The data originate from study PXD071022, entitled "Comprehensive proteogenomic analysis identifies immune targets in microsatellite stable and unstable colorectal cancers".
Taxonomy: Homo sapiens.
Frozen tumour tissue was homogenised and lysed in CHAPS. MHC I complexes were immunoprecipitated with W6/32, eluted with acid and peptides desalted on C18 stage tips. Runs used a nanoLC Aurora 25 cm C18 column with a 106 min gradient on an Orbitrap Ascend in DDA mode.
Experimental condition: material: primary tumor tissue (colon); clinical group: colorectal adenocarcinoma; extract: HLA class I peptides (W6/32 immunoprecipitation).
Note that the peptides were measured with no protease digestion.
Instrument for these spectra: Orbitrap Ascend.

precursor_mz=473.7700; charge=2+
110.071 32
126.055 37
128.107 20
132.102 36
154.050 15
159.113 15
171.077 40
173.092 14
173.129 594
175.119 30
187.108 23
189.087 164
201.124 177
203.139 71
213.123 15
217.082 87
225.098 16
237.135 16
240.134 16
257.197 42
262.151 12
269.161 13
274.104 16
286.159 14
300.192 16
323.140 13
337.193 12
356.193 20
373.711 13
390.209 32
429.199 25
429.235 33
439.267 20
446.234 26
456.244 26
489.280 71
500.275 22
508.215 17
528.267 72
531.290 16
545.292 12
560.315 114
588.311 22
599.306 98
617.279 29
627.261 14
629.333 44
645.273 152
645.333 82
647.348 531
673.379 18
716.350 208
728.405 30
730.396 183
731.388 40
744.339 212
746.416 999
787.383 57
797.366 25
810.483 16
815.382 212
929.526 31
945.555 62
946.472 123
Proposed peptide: TVVSAVQSR
How sure: very strong, 99%
Formula: C39H71N13O14; Calculated monoisotopic mass: 945.5243 Da; Matched intensity: 51%; Bond coverage: 7 of 8; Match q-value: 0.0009; Stretches of unproven order: T1-V2
Peak identities:
* 175.119 = y1+
* 262.151 = y2+
* 390.209 = y3+
* 489.280 = y4+
* 560.315 = y5+
* 647.348 = y6+
* 746.416 = y7+
* 373.711 = y7++
* 201.124 = b2+
* 300.192 = b3+
* 629.333 = y6-H2O+
* 728.405 = y7-H2O+
* 173.129 = a2+
* 159.113 = VS-CO internal
* 187.108 = VS internal
Further peaks fit a co-eluting peptide: SEGPHHVAL/2 at m/z 473.74, with y1+ 132.102, y2+ 203.139, b2+ 217.082, b3+ 274.104, y4+ 439.267, b5+ 508.215, b6+ 645.273, y6+ 673.379, y7+ 730.396, b7+ 744.339, b8+ 815.382